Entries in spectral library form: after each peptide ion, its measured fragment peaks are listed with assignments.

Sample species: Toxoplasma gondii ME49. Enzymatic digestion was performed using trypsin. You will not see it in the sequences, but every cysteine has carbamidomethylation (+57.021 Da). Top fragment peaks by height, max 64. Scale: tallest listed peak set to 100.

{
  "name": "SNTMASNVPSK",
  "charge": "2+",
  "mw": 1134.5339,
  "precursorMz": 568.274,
  "moz": [147.113, 157.061, 157.097, 167.045, 171.113, 174.087, 175.119, 185.056, 202.082, 205.100, 215.085, 233.095, 234.145, 242.077, 257.124, 273.119, 275.135, 285.119, 286.103, 303.130, 313.187, 323.135, 331.198, 340.161, 341.145, 388.165, 393.211, 416.159, 417.211, 430.266, 433.687, 437.210, 458.732, 470.171, 487.197, 488.181, 503.229, 505.207, 506.485, 515.752, 519.288, 525.242, 541.752, 544.309, 550.259, 559.269, 559.381, 586.265, 604.277, 619.306, 631.341, 678.358, 684.366, 702.378, 770.316, 779.335, 787.341, 788.324, 805.350, 833.419, 866.367, 916.458, 934.466, 965.435],
  "rel": [9, 4, 4, 3, 8, 3, 4, 11, 49, 4, 8, 7, 9, 3, 5, 6, 5, 14, 7, 30, 9, 3, 82, 4, 8, 3, 4, 7, 5, 8, 4, 13, 12, 4, 9, 3, 3, 5, 3, 9, 7, 4, 4, 9, 8, 23, 4, 5, 4, 5, 39, 3, 4, 100, 3, 12, 4, 5, 7, 44, 21, 5, 37, 6],
  "ion": ["y1+", "", "", "", "", "a2+", "", "b2-NH3+", "b2+", "TM-CO internal", "TM-H2O internal", "TM internal", "y2+", "", "", "ASN internal", "a3+", "b3-H2O+", "b3-NH3+", "b3+", "y3-H2O+", "", "y3+", "", "", "", "", "b4-H2O+", "y8++", "y4+", "", "", "y9-H2O++", "", "b5-H2O+", "b5-NH3+", "", "b5+", "", "y10-H2O++", "", "", "", "y5+", "", "p-H2O++", "", "", "", "", "y6+", "", "y7-H2O+", "y7+", "", "", "b8-H2O+", "b8-NH3+", "b8+", "y8+", "", "y9-H2O+", "y9+", ""]
}
How sure: 0.99

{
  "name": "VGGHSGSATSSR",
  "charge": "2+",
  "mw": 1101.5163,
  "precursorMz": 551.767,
  "moz": [157.097, 167.092, 175.118, 195.087, 224.114, 225.098, 244.165, 262.151, 323.182, 339.140, 349.183, 351.177, 356.086, 400.115, 410.214, 420.199, 430.151, 436.204, 438.209, 445.209, 450.207, 450.231, 456.055, 456.201, 464.715, 465.666, 465.752, 473.720, 484.710, 486.093, 491.747, 493.225, 495.231, 496.647, 497.690, 502.231, 503.062, 507.629, 515.700, 519.647, 519.775, 519.839, 520.643, 521.267, 521.777, 523.274, 527.701, 533.754, 534.239, 536.757, 542.760, 545.904, 569.763, 608.300, 645.320, 665.321, 728.341, 734.342, 752.353, 754.347, 770.526, 771.371, 928.409, 946.435],
  "rel": [3, 3, 6, 8, 4, 2, 11, 4, 24, 2, 3, 26, 3, 3, 3, 3, 2, 7, 19, 38, 3, 7, 2, 10, 12, 5, 3, 30, 3, 2, 3, 9, 3, 2, 2, 47, 3, 2, 7, 2, 5, 2, 3, 5, 3, 2, 3, 24, 14, 2, 100, 3, 3, 10, 3, 46, 2, 7, 68, 2, 3, 3, 3, 5],
  "ion": ["b2+", "GH-CO internal", "y1+", "GH internal", "", "HS internal", "", "y2+", "a4+", "GGHS internal", "y3+", "b4+", "", "", "a5+", "b5-H2O+", "", "y9-H2O++", "b5+", "y9++", "", "y4+", "", "", "", "", "", "y10++", "", "", "", "y11-H2O++", "b6+", "", "", "y11++", "", "", "", "", "", "", "", "y5+", "", "", "", "", "", "", "p-H2O++", "", "", "y6+", "", "y7+", "", "y8-H2O+", "y8+", "b9+", "", "", "b11+", "y10+"]
}
How sure: 0.99

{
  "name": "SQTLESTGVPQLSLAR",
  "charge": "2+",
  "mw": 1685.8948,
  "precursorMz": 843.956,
  "moz": [175.119, 187.127, 215.139, 216.098, 258.145, 299.135, 317.145, 357.165, 412.218, 446.270, 556.234, 558.327, 559.302, 587.773, 619.212, 636.374, 638.580, 645.368, 648.294, 649.403, 664.708, 665.351, 666.979, 672.203, 674.098, 675.735, 685.345, 696.746, 698.456, 699.870, 703.329, 707.730, 713.371, 731.497, 737.573, 742.450, 749.867, 759.503, 760.364, 762.431, 764.710, 784.468, 785.042, 804.313, 814.400, 816.429, 827.650, 833.283, 834.895, 883.536, 891.356, 920.940, 931.068, 940.558, 987.477, 1034.755, 1041.605, 1051.430, 1083.599, 1113.465, 1128.638, 1143.519, 1257.683, 1370.764],
  "rel": [7, 7, 11, 12, 7, 9, 12, 7, 16, 11, 8, 8, 15, 9, 9, 9, 16, 7, 7, 7, 10, 8, 7, 7, 8, 8, 10, 9, 8, 9, 11, 9, 8, 7, 9, 7, 10, 12, 7, 12, 12, 100, 8, 8, 12, 8, 7, 7, 10, 11, 7, 7, 8, 20, 7, 7, 14, 8, 12, 7, 53, 7, 39, 8],
  "ion": ["y1+", "", "TL internal", "b2+", "TGV internal", "b3-H2O+", "b3+", "", "b4-H2O+", "y4+", "", "", "", "", "", "", "", "", "", "", "", "", "", "", "", "", "", "", "", "", "", "", "", "", "", "", "", "", "", "", "", "y7+", "", "", "", "", "", "", "", "y8+", "", "", "", "y9+", "", "", "y10+", "", "", "", "y11+", "", "y12+", "y13+"]
}
How sure: 0.99